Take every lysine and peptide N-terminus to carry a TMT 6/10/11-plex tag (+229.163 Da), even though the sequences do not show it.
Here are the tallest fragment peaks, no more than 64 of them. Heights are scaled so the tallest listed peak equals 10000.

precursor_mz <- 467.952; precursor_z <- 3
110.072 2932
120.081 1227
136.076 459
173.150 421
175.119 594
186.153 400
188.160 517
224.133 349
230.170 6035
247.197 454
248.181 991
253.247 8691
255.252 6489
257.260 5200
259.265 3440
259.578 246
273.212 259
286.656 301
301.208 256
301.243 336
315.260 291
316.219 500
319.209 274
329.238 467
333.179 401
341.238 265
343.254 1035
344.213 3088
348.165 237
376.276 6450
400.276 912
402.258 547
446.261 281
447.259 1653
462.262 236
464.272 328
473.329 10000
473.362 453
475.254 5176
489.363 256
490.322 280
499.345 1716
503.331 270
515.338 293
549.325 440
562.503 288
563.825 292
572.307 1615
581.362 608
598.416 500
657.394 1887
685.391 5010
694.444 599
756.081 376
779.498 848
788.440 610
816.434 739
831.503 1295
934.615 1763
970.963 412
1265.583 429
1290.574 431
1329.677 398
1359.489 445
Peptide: NMPLMLPK
Chance of being right: 0.99
Other contenders: none found
Modified residues: only the fixed ones
Theoretical neutral mass: 1400.8289 Da
Matched intensity: 45%
Stretches of unproven order: none
Matched peaks: 376.276 y(1), 473.329 y(2), 344.213 b(1), 475.254 b(2), 572.307 b(3), 685.391 b(4), 816.434 b(5), 316.219 a(1), 447.259 a(2), 657.394 a(4), 788.440 a(5), 230.170 tag ion

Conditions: Species sampled: Lathyrus oleraceus subsp. oleraceus. Digestion enzyme: trypsin. MS used: Q Exactive.